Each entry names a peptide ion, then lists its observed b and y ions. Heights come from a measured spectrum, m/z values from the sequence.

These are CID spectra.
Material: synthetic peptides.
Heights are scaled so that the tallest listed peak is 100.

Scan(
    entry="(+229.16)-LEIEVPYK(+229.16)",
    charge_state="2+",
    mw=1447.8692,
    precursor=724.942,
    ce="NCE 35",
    peaks=[(343.254,14,"b1"),(376.276,15,"y1"),(432.755,1,"y5 2+"),(472.297,32,"b2"),(539.339,5,"y2"),(553.818,1,"y7 2+"),(585.381,26,"b3"),(636.392,100,"y3"),(714.424,46,"b4"),(735.460,19,"y4"),(813.492,58,"b5"),(864.503,16,"y5"),(910.545,2,"b6"),(977.587,21,"y6"),(1073.608,5,"b7"),(1106.630,15,"y7")]
)

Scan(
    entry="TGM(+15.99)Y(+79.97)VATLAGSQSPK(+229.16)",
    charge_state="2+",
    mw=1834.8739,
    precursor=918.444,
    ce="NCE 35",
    peaks=[(376.276,34,"y1"),(473.328,18,"y2"),(508.801,4,"y8 2+"),(549.141,2,"b4"),(559.324,11,"y9 2+"),(560.361,100,"y3"),(594.843,2,"y10 2+"),(644.377,3,"y11 2+"),(648.210,16,"b5"),(688.419,3,"y4"),(719.247,3,"b6"),(765.892,4,"y12 2+"),(775.451,2,"y5"),(820.295,20,"b7"),(832.473,7,"y6"),(839.410,23,"y13 2+"),(867.920,5,"y14 2+"),(903.510,11,"y7"),(933.379,3,"b8"),(1004.416,3,"b9"),(1016.594,8,"y8"),(1061.437,1,"b10"),(1117.641,2,"y9"),(1148.469,4,"b11"),(1188.679,3,"y10"),(1276.528,14,"b12"),(1363.560,11,"b13"),(1460.613,7,"b14"),(1677.812,4,"y13")]
)

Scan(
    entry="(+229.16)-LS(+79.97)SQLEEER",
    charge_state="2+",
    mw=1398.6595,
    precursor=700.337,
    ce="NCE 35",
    peaks=[(304.162,53,"y2"),(343.254,20,"b1"),(402.198,2,"y6 2+"),(433.204,36,"y3"),(445.714,1,"y7 2+"),(510.253,17,"b2"),(529.214,4,"y8 2+"),(562.247,15,"y4"),(597.285,10,"b3"),(675.331,31,"y5"),(725.343,12,"b4"),(803.389,12,"y6"),(838.427,15,"b5"),(890.421,100,"y7"),(967.470,34,"b6"),(1057.420,10,"y8"),(1096.512,44,"b7"),(1225.555,16,"b8")]
)

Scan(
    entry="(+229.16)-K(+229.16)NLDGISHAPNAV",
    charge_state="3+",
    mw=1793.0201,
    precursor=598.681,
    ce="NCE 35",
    peaks=[(400.219,16,"y4"),(407.781,1,"b3 2+"),(433.230,2,"y9 2+"),(465.295,11,"b4 2+"),(471.256,5,"y5"),(493.805,1,"b5 2+"),(550.347,7,"b6 2+"),(587.428,2,"b1"),(662.393,44,"b8 2+"),(697.911,100,"b9 2+"),(803.459,1,"b11 2+"),(865.453,2,"y9"),(929.582,2,"b4")]
)

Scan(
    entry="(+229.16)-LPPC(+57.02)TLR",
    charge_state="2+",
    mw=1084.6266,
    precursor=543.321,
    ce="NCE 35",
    peaks=[(175.119,4,"y1"),(343.254,40,"b1"),(372.197,6,"y6 2+"),(440.307,2,"b2"),(646.334,4,"y5"),(697.390,3,"b4"),(743.387,100,"y6"),(798.438,6,"b5"),(911.522,6,"b6")]
)

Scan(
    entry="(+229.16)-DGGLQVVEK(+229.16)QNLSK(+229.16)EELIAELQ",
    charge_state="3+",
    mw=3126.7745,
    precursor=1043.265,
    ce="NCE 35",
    peaks=[(345.197,5,"b1"),(572.324,3,"b4"),(692.914,5,"b9 2+"),(700.383,5,"b5"),(756.943,5,"b10 2+"),(799.451,5,"b6"),(813.964,8,"b11 2+"),(815.451,66,"y7"),(870.506,16,"b12 2+"),(898.520,5,"b7"),(914.022,100,"b13 2+"),(1027.562,5,"b8"),(1051.117,3,"y14 2+"),(1092.651,3,"b14 2+"),(1115.638,3,"y15 2+"),(1157.173,5,"b15 2+"),(1214.707,3,"y17 2+"),(1221.694,5,"b16 2+"),(1278.236,11,"b17 2+"),(1335.278,11,"y19 2+"),(1370.297,5,"b19 2+"),(1388.783,3,"y10"),(1392.300,5,"y21 2+"),(1434.818,8,"b20 2+")]
)